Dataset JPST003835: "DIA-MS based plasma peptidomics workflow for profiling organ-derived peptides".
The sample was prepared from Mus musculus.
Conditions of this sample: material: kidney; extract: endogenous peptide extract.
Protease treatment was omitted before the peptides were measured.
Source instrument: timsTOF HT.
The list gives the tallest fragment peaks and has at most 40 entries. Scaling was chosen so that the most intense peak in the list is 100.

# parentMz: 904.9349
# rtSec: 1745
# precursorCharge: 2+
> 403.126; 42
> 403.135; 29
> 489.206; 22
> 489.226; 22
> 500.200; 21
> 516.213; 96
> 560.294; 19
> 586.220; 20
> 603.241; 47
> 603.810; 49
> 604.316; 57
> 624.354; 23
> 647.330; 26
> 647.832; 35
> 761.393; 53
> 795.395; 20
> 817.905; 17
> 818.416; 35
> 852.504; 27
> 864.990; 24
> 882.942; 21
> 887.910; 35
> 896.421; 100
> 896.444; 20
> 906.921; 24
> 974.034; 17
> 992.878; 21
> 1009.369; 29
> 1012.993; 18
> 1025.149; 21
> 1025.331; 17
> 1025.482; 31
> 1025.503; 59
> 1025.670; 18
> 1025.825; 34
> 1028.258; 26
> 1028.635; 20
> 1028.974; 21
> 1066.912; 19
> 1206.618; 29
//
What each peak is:
ion	m/z
y5	624.354
y10	1206.618
y10^2+	603.810
y11^2+	647.330
b3	403.126
b4	516.213
b5	603.241
b5-NH3	586.220
p-NH3^2+	896.421
y10^2+ iso1	604.316
y11^2+ iso1	647.832
Putative peptide: (ac)-MDNLSPEEVQLRAHQ
Estimated probability: 90%
Close rivals: none
Modifications: acetylation on the N-terminus | Precursor error: +1.6 ppm | Share of listed intensity explained: 42% | Cleavages seen: 4 of 14 | Protein: Synaptosomal-associated protein 23 (Snap23, O09044) | Order taken from the database: M1-N3, P6-Q10, L11-Q15